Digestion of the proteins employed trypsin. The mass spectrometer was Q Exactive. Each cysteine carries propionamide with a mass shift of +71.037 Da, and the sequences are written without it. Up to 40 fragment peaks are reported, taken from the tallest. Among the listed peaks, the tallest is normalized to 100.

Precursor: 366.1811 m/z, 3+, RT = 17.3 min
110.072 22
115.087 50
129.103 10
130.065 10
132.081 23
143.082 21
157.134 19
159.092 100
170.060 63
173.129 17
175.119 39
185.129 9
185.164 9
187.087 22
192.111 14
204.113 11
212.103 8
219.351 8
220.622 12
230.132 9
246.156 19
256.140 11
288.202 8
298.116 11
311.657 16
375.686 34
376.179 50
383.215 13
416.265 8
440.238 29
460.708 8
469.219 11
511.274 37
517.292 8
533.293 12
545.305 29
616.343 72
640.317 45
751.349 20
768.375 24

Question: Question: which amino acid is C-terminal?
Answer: Arginine, R.

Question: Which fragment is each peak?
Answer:
- 175.119: y1 +R
- 246.156: y2 +A
- 383.215: y3 +H
- 192.111: y3²⁺
- 440.238: y4 +G
- 220.622: y4²⁺
- 511.274: y5 +A
- 256.140: y5²⁺
- 640.317: y6 +E
- 768.375: y7 +Q
- 143.082: b2 +AA
- 311.657: y6-H2O²⁺
- 751.349: y7-NH3
- 375.686: y7-H2O²⁺
- 376.179: y7-NH3²⁺
- 469.219: y8-NH3²⁺
- 115.087: a2
- 110.072: immonium H
- 159.092: immonium W

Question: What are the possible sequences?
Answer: {"AAWQEAGHAR": 0.99}